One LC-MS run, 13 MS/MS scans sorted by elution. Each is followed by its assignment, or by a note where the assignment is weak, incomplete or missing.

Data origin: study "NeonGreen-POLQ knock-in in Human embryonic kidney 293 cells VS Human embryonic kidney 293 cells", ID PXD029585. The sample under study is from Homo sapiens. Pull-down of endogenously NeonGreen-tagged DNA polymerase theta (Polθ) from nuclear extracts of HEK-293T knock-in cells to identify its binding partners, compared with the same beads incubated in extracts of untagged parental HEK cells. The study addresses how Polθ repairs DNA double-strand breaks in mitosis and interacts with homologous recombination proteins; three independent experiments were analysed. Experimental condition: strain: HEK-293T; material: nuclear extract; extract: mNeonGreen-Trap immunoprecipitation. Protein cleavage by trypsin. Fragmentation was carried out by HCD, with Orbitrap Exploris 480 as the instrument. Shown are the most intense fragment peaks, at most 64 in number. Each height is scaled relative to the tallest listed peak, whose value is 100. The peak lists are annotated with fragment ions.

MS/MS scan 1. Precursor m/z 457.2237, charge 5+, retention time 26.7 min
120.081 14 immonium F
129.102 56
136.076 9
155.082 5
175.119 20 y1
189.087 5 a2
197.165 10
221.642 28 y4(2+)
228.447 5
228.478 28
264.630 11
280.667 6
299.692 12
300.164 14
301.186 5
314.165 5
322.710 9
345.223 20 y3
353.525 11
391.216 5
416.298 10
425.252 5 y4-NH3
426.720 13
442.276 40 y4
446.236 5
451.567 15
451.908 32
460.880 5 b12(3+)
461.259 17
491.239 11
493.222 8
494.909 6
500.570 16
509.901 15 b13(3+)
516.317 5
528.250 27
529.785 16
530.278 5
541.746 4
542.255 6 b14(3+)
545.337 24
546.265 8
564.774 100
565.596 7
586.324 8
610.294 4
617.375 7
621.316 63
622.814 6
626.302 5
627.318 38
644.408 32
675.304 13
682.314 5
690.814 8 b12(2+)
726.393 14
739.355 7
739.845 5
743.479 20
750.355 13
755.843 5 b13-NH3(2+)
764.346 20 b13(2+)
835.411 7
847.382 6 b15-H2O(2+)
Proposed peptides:
* SEKPHDRDRDGSFPSEPGLR | fairly confident
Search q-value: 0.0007
Protein: Cdc42 effector protein 1 (CDC42EP1, Q00587)
Precursor neutral mass: 2281.082 Da

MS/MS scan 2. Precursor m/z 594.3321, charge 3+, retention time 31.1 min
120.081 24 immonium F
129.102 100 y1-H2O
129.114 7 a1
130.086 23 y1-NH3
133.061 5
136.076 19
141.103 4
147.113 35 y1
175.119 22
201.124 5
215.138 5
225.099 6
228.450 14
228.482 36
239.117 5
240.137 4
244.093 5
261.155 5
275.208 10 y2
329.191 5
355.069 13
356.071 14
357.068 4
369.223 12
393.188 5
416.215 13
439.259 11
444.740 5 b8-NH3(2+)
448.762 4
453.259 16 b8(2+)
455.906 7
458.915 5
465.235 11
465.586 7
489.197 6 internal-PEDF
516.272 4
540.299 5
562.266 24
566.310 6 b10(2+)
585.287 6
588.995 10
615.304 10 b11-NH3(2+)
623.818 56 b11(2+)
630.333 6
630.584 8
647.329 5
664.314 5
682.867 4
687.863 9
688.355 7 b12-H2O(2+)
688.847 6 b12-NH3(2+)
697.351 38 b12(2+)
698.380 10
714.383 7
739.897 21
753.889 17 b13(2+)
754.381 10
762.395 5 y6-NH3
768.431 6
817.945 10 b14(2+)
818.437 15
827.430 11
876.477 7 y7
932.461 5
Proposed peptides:
* RRPTSGLHPEDFIKK | fairly confident
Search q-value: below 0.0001
Protein: Breast cancer type 1 susceptibility protein (BRCA1, P38398)
Precursor neutral mass: 1779.974 Da

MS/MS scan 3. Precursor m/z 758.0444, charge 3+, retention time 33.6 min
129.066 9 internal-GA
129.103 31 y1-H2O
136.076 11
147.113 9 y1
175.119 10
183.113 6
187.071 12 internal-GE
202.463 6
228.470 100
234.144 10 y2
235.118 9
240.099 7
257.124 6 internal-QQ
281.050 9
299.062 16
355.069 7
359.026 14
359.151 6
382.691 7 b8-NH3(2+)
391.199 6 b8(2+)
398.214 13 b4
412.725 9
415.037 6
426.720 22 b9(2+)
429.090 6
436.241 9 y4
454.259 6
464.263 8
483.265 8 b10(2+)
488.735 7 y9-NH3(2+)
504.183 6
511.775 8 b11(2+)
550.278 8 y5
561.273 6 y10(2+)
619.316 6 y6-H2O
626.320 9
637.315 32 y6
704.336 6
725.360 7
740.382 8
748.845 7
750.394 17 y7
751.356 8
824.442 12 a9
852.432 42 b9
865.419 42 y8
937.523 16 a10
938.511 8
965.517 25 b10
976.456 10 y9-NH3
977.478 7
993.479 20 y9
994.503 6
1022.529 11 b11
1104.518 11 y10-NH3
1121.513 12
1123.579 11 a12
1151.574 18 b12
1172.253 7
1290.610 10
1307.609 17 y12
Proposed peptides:
* SPGRPTQGALGEQQDLSNTTSK | confident
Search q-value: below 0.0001
Protein: Transcriptional activator GLI3 (GLI3, P10071)
Precursor neutral mass: 2271.111 Da

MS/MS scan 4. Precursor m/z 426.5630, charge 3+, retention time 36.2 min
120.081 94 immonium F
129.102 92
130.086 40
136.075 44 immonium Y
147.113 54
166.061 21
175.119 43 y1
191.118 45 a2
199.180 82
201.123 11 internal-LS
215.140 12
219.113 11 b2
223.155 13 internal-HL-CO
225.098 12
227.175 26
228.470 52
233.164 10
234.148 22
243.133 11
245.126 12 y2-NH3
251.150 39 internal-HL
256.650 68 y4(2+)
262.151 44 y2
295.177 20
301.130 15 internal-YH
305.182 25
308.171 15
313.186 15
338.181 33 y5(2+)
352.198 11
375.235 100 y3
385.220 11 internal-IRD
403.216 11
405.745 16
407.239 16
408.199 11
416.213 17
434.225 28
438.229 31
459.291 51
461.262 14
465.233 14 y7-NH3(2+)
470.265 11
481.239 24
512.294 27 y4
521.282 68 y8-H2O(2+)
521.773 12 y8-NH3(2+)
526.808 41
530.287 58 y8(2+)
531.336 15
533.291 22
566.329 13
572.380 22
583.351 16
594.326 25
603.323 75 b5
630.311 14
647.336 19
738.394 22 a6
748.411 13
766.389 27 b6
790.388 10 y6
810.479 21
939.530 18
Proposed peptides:
* AFIRDYHLSR | confident
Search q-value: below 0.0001
Protein: Transcription factor IIIA (GTF3A, Q92664)
Precursor neutral mass: 1276.667 Da

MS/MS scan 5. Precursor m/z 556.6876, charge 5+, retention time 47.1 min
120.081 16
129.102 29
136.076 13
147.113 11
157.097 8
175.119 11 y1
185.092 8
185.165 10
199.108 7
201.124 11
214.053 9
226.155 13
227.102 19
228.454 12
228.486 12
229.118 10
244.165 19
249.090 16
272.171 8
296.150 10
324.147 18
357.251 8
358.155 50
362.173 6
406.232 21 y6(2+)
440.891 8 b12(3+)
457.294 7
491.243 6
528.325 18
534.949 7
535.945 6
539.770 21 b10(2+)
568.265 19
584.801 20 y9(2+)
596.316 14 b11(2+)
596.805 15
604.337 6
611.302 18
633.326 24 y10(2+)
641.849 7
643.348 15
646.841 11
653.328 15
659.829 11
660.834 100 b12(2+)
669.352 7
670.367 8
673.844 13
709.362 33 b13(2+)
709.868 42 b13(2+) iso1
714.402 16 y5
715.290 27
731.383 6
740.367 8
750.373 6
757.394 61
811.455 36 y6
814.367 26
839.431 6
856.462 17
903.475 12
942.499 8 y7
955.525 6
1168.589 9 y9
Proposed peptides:
* VPDRGGRPNEIEPPPPEMPPWQKR | fairly confident
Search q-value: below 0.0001
Precursor neutral mass: 2778.402 Da
Looks chimeric with: HWPFM(ox)VVNDAGRPK (3+), giving y1 = 147.113 | y2 = 244.165 | b2 = 324.147 | y5 = 528.325 | b4 = 568.265 | y6 = 643.348 | y7 = 757.394 | b6 = 814.367 | y8 = 856.462 | y9 = 955.525

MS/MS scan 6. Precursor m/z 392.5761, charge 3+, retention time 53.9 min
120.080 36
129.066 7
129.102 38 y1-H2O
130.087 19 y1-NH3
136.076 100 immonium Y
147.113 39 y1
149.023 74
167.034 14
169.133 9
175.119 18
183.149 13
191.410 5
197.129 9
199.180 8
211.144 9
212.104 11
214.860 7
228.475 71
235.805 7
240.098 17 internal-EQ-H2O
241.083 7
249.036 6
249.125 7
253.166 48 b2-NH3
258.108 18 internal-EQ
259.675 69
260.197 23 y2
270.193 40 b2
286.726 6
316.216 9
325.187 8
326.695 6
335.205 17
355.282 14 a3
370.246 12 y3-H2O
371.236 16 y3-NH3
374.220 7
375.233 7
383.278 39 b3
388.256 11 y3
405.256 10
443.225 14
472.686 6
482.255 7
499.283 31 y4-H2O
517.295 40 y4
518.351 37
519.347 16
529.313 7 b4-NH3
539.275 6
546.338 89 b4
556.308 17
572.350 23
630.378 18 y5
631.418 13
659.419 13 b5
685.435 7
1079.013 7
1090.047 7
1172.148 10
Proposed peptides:
* LRLYLEQLK | confident
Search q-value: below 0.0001
Protein: Max dimerization protein 4 (MXD4, Q14582)
Precursor neutral mass: 1174.706 Da

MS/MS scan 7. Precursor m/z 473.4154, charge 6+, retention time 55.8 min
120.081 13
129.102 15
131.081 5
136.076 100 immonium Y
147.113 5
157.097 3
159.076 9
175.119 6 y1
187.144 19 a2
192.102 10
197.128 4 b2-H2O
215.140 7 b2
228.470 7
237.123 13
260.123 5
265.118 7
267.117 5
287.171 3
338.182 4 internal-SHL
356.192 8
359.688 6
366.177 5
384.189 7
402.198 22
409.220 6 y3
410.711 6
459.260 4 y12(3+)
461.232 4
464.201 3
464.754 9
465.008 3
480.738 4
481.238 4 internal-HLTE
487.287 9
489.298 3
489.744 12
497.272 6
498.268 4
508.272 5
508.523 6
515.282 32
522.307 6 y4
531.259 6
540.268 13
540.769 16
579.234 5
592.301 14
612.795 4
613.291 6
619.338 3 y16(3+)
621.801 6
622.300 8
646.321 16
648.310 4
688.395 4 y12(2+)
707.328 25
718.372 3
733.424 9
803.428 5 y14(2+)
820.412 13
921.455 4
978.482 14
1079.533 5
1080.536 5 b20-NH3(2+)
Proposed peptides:
* LTEADYLSSHLTEGPHRVVAHLYAR | fairly confident
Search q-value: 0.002
Protein: Tudor-interacting repair regulator protein (NUDT16L1, Q9BRJ7)
Precursor neutral mass: 2834.449 Da
Looks chimeric with: KGTDIMYTGTLDCWRK (4+), giving y1 = 147.113 | b3 = 287.171 | b4 = 402.198 | b5 = 515.282 | y4 = 592.301 | b6 = 646.321 | y5 = 707.328 | y6 = 820.412 | y8 = 978.482 | y9 = 1079.533

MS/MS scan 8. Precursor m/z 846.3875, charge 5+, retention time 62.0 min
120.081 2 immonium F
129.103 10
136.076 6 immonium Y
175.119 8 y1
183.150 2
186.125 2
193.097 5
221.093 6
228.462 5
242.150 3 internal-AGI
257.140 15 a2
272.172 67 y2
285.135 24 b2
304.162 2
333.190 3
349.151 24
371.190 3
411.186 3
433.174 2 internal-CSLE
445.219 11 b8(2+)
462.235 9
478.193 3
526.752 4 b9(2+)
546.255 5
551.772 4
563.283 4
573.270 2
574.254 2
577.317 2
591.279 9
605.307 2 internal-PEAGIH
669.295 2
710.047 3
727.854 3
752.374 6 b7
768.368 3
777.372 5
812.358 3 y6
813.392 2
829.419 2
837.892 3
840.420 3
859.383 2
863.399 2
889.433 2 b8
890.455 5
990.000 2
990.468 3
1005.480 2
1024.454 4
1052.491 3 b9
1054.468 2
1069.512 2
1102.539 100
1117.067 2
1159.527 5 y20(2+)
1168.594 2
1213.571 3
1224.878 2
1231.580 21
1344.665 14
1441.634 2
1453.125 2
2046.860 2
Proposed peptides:
* HFPEAGIHYPDSTTGDGKPLATDYNGNCSLEKFYDDPR | fairly confident
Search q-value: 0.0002
Protein: NADH dehydrogenase [ubiquinone] 1 alpha subcomplex subunit 10, mitochondrial (NDUFA10, O95299)
Precursor neutral mass: 4226.901 Da
Looks chimeric with: GYQLEPDLSEEVSAR (2+), giving b2 = 221.093 | y3 = 333.190 | b3 = 349.151 | b4 = 462.235 | b5 = 591.279 | y7 = 777.372 | y8 = 890.455 | y9 = 1005.480 | y10 = 1102.539 | y11 = 1231.580 | y12 = 1344.665

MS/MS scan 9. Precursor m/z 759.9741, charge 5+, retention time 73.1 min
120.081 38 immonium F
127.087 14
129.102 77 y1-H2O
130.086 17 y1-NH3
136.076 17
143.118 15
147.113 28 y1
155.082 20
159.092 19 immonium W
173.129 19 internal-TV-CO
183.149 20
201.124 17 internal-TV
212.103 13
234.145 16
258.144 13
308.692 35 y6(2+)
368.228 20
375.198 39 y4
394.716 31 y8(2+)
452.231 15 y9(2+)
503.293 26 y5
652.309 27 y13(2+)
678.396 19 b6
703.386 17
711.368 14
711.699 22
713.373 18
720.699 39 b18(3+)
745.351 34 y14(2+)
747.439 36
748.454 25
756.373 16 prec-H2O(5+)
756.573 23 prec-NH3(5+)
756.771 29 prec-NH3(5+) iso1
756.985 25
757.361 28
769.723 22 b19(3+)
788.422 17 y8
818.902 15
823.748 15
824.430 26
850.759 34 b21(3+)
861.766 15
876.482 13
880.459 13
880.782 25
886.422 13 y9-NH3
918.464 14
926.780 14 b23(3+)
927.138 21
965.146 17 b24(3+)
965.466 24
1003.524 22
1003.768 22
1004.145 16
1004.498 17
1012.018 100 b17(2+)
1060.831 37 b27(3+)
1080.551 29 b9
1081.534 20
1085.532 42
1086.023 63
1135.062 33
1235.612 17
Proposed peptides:
* RPPVLDESWIREQTTVDHFWGLDDDGDLKGGNK | fairly confident
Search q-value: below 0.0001
Protein: SUN domain-containing protein 1 (SUN1, O94901)
Precursor neutral mass: 3794.834 Da

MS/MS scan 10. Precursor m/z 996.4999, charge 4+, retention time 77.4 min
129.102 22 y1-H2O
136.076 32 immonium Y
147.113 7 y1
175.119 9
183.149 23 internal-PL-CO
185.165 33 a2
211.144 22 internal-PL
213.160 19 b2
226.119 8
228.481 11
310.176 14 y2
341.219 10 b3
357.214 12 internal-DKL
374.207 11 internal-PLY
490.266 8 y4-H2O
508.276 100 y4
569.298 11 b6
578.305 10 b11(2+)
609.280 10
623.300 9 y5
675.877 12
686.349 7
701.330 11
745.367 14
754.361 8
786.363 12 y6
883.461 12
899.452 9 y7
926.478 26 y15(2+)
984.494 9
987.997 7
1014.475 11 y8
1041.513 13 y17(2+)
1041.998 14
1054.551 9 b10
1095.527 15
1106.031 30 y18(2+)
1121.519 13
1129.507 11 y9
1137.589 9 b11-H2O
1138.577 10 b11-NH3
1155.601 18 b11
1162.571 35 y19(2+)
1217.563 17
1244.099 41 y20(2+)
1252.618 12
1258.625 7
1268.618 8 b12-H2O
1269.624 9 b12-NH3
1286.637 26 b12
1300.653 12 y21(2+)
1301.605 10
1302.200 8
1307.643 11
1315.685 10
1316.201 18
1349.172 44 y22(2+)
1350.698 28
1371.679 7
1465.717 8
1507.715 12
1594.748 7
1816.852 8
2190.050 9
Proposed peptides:
* VLQNGGDKLETMPLYLEDDIRPDIKDDIYDPTYK | confident
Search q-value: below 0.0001
Protein: Stearoyl-CoA desaturase (SCD, O00767)
Precursor neutral mass: 3981.970 Da

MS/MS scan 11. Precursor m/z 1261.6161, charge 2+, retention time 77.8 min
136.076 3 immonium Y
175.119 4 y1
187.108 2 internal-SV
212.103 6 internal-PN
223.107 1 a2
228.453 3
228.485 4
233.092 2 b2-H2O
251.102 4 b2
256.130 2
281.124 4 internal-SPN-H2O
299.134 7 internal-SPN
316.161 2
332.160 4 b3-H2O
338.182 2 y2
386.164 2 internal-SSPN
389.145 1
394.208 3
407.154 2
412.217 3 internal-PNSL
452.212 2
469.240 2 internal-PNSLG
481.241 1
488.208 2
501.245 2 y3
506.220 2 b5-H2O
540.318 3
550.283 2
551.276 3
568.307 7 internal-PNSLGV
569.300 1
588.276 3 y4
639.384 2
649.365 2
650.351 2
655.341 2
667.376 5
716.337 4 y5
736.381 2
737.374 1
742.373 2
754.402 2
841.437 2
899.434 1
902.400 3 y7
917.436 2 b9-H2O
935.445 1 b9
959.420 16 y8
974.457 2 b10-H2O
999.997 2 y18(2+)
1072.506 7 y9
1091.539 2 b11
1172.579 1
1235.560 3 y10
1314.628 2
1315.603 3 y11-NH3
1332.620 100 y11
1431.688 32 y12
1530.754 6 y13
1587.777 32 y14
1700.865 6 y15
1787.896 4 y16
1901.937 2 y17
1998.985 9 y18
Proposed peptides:
* YSVSSPNSLGVVPYLGGEQSYYR | confident
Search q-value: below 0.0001
Protein: Forkhead box protein C1 (FOXC1, Q12948)
Precursor neutral mass: 2521.218 Da

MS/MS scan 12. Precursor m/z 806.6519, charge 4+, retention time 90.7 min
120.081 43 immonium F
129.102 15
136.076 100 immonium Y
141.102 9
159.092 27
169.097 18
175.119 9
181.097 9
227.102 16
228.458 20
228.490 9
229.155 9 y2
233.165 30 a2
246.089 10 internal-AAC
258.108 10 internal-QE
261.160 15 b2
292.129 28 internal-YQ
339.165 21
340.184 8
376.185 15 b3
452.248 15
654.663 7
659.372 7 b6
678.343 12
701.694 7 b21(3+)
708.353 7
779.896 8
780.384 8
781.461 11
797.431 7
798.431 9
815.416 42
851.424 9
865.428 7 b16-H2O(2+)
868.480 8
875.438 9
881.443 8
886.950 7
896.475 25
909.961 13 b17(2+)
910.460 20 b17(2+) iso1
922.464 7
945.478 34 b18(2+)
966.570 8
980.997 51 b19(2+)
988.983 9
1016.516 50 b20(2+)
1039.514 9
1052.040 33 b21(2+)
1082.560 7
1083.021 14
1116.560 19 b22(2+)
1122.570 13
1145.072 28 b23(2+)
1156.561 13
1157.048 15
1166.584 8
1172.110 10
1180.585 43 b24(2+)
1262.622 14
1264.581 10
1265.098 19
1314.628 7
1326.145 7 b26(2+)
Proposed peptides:
* FLDVALLQEHSAQHSAAAAAAEGAYQVAACLP | fairly confident
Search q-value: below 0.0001
Protein: Zinc finger protein 319 (ZNF319, Q9P2F9)
Precursor neutral mass: 3222.578 Da

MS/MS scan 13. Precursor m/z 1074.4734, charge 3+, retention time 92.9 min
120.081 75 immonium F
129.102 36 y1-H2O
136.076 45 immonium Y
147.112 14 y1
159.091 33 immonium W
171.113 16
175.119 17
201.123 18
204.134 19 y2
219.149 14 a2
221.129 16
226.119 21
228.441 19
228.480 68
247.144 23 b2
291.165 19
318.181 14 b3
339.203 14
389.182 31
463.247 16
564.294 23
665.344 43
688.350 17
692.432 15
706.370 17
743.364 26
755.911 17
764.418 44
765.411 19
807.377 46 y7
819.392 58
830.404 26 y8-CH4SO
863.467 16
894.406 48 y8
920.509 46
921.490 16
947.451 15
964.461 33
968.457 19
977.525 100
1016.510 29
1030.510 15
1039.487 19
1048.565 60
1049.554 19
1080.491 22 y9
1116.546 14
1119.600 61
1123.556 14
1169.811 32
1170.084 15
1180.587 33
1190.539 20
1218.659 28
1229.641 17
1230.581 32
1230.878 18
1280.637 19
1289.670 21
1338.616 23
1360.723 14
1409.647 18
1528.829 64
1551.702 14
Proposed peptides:
* VFAWGMGTNYQLGTGQDEDAWSPVEM(ox)MGK | tentative
* VFAWGMGTNYQLGTGQDEDAWSPVEMM(ox)GK | doubtful
Too few site-determining ions to place the modification firmly.
Protein: Regulator of chromosome condensation (RCC1, P18754)
Precursor neutral mass: 3220.398 Da